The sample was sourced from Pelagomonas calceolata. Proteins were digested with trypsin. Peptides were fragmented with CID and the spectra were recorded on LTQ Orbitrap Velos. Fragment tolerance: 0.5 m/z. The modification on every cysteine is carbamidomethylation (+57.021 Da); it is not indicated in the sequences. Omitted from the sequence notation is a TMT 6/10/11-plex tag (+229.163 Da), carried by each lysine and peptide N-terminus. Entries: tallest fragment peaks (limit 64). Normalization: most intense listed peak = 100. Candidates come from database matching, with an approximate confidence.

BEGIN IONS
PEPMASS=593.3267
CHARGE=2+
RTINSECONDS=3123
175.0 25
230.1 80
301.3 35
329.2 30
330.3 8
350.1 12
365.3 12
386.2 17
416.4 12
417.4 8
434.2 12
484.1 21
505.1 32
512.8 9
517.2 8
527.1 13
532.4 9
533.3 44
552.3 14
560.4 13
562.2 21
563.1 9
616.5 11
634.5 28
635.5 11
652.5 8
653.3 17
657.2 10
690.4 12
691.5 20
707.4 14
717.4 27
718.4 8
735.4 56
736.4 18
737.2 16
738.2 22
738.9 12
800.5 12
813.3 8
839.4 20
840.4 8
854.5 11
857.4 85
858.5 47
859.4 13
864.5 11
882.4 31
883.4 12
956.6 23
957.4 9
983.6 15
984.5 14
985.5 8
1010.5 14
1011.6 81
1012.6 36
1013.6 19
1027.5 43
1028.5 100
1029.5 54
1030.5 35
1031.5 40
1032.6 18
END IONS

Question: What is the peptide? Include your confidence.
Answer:
1. VGFTTFER | 0.99

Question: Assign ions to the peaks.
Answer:
y1: 175.0
y4: 552.3
y5: 653.3
y6: 800.5
y7: 857.4
b1: 329.2
b2: 386.2
b3: 533.3
b4: 634.5
b5: 735.4
b6: 882.4
b7: 1011.6
y3-NH3: 434.2
y7-H2O: 839.4
b5-H2O: 717.4
b6-H2O: 864.5
a1: 301.3
a5: 707.4
a6: 854.5
b4 M+1: 635.5
b5-H2O M+1: 718.4
b5 M+1: 736.4
y7 M+1: 858.5
b6 M+1: 883.4
b7 M+1: 1012.6